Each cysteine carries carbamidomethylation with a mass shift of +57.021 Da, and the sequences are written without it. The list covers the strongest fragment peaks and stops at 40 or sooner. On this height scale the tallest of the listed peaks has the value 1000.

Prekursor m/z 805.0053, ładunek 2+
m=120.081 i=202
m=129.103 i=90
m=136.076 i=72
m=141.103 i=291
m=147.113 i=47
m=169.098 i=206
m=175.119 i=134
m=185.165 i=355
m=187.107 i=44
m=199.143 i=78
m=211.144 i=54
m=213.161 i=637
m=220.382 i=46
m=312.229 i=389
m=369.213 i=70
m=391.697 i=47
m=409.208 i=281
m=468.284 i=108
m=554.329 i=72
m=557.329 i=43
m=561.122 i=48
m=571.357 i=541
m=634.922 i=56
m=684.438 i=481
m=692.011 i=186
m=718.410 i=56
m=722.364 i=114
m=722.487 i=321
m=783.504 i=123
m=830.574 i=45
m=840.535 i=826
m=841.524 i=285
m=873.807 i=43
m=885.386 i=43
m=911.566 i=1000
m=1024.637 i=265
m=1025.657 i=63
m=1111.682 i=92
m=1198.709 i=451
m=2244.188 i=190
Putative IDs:
1. VIVVSSLAGVLPSVLR, 0.99
Modifications: none | Calculated mass: 1607.9974 Da | Mass error: -0.9 ppm | Matched intensity: 68% | Backbone bonds with an ion: 11 of 15 | Measured neutral mass: 1607.996 Da
Fragment annotation: {"169.098": "internal VS-H2O", "175.119": "y1", "185.165": "a2", "187.107": "internal VS", "199.143": "internal VV", "211.144": "internal LP", "213.161": "b2", "312.229": "b3", "554.329": "y5-NH3", "571.357": "y5", "684.438": "y6", "783.504": "y7", "840.535": "y8", "911.566": "y9", "1024.637": "y10", "1111.682": "y11", "1198.709": "y12"}

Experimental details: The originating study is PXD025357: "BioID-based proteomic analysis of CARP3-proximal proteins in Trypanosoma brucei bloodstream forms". The sample was sourced from Trypanosoma brucei. The sample: material: cells; time: bloodstream form. The sample was digested using trypsin. The instrument used was Q Exactive. Processing: isotope clusters collapsed and converted to charge 1; other peaks left as measured.